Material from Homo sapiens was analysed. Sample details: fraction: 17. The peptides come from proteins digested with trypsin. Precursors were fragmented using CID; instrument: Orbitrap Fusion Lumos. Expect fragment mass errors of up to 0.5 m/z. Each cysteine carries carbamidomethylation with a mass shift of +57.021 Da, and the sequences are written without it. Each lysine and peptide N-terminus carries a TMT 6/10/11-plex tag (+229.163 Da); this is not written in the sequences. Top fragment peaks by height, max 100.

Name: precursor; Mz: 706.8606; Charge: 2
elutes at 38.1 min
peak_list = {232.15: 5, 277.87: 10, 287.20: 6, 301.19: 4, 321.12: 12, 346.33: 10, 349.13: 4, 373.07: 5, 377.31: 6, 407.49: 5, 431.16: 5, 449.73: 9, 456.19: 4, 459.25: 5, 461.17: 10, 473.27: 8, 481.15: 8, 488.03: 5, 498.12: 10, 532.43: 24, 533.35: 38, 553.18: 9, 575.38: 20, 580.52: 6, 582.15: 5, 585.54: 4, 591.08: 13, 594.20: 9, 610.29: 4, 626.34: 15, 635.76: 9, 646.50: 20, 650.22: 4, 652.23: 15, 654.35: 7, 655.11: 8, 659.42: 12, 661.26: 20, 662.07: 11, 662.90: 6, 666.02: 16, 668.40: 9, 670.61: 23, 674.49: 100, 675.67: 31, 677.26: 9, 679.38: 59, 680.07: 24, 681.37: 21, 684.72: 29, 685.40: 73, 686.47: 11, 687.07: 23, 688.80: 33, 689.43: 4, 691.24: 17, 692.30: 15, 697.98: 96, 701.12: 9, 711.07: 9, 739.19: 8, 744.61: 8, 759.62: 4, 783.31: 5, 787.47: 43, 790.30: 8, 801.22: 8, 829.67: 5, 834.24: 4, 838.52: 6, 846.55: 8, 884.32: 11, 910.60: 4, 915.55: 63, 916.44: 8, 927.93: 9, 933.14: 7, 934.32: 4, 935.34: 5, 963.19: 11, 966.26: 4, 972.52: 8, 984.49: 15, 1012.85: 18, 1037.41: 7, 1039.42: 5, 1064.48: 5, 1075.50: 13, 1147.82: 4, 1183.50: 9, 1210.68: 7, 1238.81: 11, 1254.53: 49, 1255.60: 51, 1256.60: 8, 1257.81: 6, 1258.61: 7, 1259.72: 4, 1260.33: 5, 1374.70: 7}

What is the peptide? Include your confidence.
GSSNVIQCYR (prob. 99%)

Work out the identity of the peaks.
287.20 b1, 321.12 y2-NH3, 346.33 a2, 461.17 b3, 481.15 y3-NH3, 498.12 y3, 575.38 b4, 626.34 y4, 674.49 b5, 675.67 b5 isotope, 697.98 parent-H2O++, 739.19 y5, 787.47 b6, 838.52 y6, 915.55 b7, 916.44 b7 isotope, 1039.42 y8, 1075.50 b8, 1210.68 a9, 1238.81 b9

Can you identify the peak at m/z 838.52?
mz=838.52; ion=y6; description=the last 6 residues (VIQCYR), charge 1+

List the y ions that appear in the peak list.
y3, y4, y5, y6 and y8.

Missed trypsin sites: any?
The peptide contains none.

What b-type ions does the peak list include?
b1, b3, b4, b5, b6, b7, b8 and b9.